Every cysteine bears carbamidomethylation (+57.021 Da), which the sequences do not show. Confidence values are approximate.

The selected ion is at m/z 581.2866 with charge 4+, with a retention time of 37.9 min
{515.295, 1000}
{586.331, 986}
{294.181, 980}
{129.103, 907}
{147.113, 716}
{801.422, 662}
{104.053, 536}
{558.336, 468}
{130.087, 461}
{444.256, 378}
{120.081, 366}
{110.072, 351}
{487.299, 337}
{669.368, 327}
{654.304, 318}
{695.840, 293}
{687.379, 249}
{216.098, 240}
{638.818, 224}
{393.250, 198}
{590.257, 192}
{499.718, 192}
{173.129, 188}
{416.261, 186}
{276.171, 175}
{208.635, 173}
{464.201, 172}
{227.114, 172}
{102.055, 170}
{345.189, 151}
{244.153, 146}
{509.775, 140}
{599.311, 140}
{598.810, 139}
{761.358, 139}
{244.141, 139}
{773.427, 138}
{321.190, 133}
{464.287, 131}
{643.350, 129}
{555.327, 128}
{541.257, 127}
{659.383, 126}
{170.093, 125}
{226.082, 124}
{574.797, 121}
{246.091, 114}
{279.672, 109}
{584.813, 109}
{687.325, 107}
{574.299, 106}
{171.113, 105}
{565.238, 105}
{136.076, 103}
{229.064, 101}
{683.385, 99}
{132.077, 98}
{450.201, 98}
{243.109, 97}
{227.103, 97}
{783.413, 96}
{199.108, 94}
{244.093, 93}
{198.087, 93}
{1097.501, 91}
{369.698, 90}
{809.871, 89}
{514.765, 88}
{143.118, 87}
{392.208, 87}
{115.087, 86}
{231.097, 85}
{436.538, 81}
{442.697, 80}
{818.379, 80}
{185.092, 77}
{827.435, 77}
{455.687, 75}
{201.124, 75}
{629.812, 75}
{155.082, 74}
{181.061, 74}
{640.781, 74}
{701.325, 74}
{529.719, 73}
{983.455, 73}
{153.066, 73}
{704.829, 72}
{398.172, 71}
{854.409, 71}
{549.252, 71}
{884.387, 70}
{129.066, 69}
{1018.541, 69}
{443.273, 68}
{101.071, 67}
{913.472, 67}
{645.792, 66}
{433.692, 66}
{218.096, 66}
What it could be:
* SRTVAATNMNEESSRSHAVFK, 0.99
Molecular formula: C95H156N32O34S
Bonds covered: 15 of 20
Source protein: Kinesin family member 13B (Kif13b, A0A286YCV9)
Protein positions: 207-227
Observed mass: 2321.117 Da
Fragment annotation: 102.06 E immonium | 104.05 M immonium | 110.07 H immonium | 120.08 F immonium | 129.10 y(1)-H2O | 130.09 y(1)-NH3 | 143.12 internal-VA-CO | 147.11 y(1) | 171.11 internal-VA | 173.13 internal-TV-CO | 198.09 internal-TN-H2O | 201.12 internal-TV | 216.10 internal-TN | 218.10 internal-NM-CO | 226.08 internal-NE-H2O | 227.11 b(2)-NH3 | 244.09 internal-NE | 244.14 b(2) | 246.09 internal-NM | 276.17 y(2)-H2O | 294.18 y(2) | 345.19 b(3) | 392.21 b(8)-H2O++ | 393.25 y(3) | 416.26 a(4) | 444.26 b(4) | 464.29 y(4) | 487.30 a(5) | 509.78 y(9)++ | 515.30 b(5) | 558.34 a(6) | 574.30 y(10)++ | 574.80 y(10)++ isotope | 586.33 b(6) | 629.81 y(11)-H2O++ | 638.82 y(11)++ | 659.38 a(7) | 669.37 b(7)-H2O | 687.33 y(12)-NH3++ | 687.38 b(7) | 695.84 y(12)++ | 761.36 y(13)++ | 773.43 a(8) | 783.41 b(8)-H2O | 801.42 b(8) | 809.87 y(14)-NH3++ | 818.38 y(14)++ | 1018.54 y(9)

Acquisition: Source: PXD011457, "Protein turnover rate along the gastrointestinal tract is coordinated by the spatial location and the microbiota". The sample comes from Mus musculus. Conditions of this sample: fraction: SAX fraction pH 11. The peptides come from proteins digested with trypsin. Fragmentation by HCD.